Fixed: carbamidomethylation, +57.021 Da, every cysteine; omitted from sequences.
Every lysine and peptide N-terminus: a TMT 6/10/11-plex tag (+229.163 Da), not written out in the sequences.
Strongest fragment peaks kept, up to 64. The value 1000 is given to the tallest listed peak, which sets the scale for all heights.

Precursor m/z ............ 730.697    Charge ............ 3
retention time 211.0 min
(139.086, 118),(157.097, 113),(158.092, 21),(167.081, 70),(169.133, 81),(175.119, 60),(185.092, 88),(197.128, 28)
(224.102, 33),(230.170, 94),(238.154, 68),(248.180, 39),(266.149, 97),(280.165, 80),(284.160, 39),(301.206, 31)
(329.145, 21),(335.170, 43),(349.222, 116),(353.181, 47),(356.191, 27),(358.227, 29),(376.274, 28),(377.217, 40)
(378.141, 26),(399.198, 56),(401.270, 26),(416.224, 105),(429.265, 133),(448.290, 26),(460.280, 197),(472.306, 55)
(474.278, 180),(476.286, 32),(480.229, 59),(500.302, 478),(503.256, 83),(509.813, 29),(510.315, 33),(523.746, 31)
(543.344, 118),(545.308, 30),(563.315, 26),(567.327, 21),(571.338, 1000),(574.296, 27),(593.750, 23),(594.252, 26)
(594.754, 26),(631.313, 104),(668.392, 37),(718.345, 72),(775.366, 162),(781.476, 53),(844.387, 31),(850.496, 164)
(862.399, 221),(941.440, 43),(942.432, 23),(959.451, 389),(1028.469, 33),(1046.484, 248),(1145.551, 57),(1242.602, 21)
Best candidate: AGAAAPLS[Phospho]PVSPSGSGASPSGR, 0.99
Modified residues: phosphorylation on S8
Theoretical neutral mass: 2189.0681 Da
Backbone bonds with an ion: 19 of 21
Source protein: Leucine-rich repeat-containing protein 51 (CHLRE_03g174250v5, A8IE76)
Precursor neutral mass: 2189.069 Da
Order not shown by the fragments: P19-G21
Interpreted peaks: 157.097 -> internal SP-CO, 158.092 -> y1-NH3, 167.081 -> internal SP-H2O, 169.133 -> internal PV-CO, 175.119 -> y1, 185.092 -> internal SP, 197.128 -> internal PV, 230.170 -> intact tag, 266.149 -> internal PVS-H2O, 284.160 -> internal PVS, 301.206 -> b1, 329.145 -> internal SPSG, 358.227 -> b2, 378.141 -> internal PLS[Phospho], 399.198 -> y4-NH3, 401.270 -> a3, 416.224 -> y4, 429.265 -> b3, 472.306 -> a4, 480.229 -> y11^2, 500.302 -> b4, 503.256 -> y5, 523.746 -> y12^2, 543.344 -> a5, 571.338 -> b5, 574.296 -> y6, 631.313 -> y7, 668.392 -> b6, 718.345 -> y8, 775.366 -> y9, 781.476 -> b7, 844.387 -> y10-H2O, 850.496 -> b8-H3PO4, 862.399 -> y10, 941.440 -> y11-H2O, 942.432 -> y11-NH3, 959.451 -> y11, 1028.469 -> y12-H2O, 1046.484 -> y12, 1145.551 -> y13, 1242.602 -> y14

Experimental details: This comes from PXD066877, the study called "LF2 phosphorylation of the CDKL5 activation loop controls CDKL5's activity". The sample under study is from Chlamydomonas reinhardtii. Conditions of this sample: method: TMT 6-plex, Q Exactive Plus. enzyme=trypsin. The data were collected using HCD fragmentation.